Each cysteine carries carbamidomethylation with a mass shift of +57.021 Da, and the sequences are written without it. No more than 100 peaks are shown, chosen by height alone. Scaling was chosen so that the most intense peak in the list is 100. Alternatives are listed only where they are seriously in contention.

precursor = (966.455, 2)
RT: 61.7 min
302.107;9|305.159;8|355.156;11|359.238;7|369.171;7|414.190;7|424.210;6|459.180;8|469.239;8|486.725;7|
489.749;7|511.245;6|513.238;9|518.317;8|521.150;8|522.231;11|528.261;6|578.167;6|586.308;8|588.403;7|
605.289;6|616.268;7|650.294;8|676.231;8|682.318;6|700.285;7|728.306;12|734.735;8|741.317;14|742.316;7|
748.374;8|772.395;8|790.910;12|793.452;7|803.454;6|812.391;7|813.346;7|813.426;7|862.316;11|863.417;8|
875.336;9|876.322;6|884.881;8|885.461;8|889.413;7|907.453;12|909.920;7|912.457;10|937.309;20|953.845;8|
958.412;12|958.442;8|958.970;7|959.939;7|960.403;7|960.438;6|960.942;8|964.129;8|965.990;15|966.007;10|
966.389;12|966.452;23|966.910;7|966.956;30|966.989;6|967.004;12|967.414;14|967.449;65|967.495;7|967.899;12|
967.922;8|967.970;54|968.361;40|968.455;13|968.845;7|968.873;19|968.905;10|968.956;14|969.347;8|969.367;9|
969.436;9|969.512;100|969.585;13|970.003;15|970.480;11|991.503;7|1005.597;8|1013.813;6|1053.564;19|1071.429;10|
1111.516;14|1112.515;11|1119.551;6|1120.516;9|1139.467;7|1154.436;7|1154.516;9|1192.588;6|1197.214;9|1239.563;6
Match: M[Oxidation]FLNQYEELPYEALR, 50%
Neutral mass: 1930.895 Da
Fragment matches: y(3) 359.238; b(4) 522.231; b(5) 650.294; b(6) 813.346; precursor 2+ 966.452; precursor 2+ iso1 966.956; b(8) 1071.429; y(9) 1119.551; b(9)-CH4SO 1120.516

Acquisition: The sample: organism: Macaca fascicularis; material: sperm. Proteins were proteolysed with trypsin. Instrument: timsTOF Pro.